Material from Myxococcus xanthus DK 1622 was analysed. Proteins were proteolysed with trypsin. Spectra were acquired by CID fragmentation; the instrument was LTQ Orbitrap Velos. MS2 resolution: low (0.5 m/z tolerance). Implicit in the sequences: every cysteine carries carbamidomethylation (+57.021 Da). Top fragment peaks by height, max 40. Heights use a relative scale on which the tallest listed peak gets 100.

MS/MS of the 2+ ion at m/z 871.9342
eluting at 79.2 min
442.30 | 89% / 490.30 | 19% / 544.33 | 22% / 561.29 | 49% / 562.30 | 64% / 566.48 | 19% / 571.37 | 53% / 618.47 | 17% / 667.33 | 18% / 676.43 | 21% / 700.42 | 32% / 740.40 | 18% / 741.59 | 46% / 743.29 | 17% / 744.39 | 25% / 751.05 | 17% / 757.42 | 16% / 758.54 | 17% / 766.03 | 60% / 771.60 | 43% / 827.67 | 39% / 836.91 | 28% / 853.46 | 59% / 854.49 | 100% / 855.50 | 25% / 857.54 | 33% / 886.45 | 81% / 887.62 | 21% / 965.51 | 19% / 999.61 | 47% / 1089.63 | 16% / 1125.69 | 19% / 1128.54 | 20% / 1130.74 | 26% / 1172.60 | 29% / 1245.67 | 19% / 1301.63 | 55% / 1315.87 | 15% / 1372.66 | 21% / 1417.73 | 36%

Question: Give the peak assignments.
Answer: 442.30 = y4 | 571.37 = y5 | 700.42 = y6 | 771.60 = y7 | 886.45 = y8 | 999.61 = y9 | 1130.74 = y10 | 1245.67 = y11 | 1417.73 = y13 | 766.03 = y14^2+ | 744.39 = b7 | 857.54 = b8 | 1172.60 = b11 | 1301.63 = b12 | 887.62 = y8 isotope

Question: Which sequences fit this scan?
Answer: VLLGDDMIDAEEPGIR (secure)

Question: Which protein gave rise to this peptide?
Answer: UTP--glucose-1-phosphate uridylyltransferase (galU, Q1DCE1), residues 136 to 151.